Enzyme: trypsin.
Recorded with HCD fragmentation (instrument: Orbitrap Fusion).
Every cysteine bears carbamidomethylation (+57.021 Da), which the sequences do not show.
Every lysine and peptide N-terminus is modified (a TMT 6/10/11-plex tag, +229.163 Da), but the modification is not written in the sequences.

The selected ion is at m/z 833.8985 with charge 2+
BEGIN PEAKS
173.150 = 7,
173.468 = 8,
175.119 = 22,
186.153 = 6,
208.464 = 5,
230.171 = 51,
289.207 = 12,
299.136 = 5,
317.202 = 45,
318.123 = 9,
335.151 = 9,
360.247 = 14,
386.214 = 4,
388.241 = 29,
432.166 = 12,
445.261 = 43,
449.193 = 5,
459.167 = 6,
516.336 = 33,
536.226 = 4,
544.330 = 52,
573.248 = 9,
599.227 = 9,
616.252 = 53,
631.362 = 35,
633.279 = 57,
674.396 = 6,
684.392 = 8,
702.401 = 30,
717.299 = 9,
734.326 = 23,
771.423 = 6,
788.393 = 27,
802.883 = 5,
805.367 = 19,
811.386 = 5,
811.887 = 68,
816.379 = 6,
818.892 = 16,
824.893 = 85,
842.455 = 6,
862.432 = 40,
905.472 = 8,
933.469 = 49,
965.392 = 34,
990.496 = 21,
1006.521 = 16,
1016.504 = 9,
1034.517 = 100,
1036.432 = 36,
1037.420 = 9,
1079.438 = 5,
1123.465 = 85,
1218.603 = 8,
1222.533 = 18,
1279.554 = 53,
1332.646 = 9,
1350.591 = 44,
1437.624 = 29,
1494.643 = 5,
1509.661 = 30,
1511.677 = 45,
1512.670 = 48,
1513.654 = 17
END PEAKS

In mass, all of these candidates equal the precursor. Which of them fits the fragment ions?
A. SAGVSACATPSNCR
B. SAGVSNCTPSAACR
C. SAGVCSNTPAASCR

Best fit: A
Matching b and y ions: 24 for A, 13 for B and 11 for C.

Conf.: 0.99
Peak labels:
  175.119 y1
  335.151 y2
  449.193 y3
  536.226 y4
  633.279 y5
  734.326 y6
  805.367 y7
  965.392 y8
  1036.432 y9
  1123.465 y10
  1222.533 y11
  1279.554 y12
  1350.591 y13
  317.202 b1
  388.241 b2
  445.261 b3
  544.330 b4
  631.362 b5
  702.401 b6
  862.432 b7
  933.469 b8
  1034.517 b9
  1218.603 b11
  1332.646 b12
  318.123 y2-NH3
  432.166 y3-NH3
  616.252 y5-NH3
  717.299 y6-NH3
  684.392 b6-H2O
  1016.504 b9-H2O
  289.207 a1
  360.247 a2
  516.336 a4
  905.472 a8
  1006.521 a9
  824.893 p-H2O^2
  299.136 int(PSN)
  459.167 int(PSNC)
  230.171 whole tag